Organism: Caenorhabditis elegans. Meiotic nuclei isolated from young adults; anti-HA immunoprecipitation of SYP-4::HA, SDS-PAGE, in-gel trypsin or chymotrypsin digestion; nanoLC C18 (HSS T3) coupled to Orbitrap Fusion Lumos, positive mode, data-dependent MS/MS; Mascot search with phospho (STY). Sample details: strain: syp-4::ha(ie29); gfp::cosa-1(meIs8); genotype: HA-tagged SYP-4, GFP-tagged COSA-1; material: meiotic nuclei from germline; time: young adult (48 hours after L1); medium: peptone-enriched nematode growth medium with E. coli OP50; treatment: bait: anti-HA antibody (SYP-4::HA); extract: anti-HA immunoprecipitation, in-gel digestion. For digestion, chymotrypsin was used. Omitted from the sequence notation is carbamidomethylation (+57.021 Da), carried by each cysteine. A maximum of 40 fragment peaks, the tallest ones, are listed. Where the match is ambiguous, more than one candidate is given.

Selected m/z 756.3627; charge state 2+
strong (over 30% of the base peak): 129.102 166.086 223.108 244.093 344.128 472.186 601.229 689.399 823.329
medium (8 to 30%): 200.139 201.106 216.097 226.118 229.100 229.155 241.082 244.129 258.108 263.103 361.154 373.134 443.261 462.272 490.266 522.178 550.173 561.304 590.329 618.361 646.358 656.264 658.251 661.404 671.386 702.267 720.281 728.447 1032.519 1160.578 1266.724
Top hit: AKKDFVPMDQEGF (confidence 99%)
Error: -1.2 ppm
Bonds covered: 8 of 12
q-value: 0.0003
Taxon: Caenorhabditis elegans
Peak labels:
mz,ion
689.399,b6+
823.329,y7+
344.128,int PMD
601.229,int PMDQE
166.086,y1+
472.186,int PMDQ
223.108,y2+
661.404,a6+
200.139,b2+
1160.578,b10+
490.266,int KDFV
590.329,b5+
443.261,b4+
1032.519,b9+
671.386,b6-H2O+
373.134,int DQE
658.251,int PMDQEG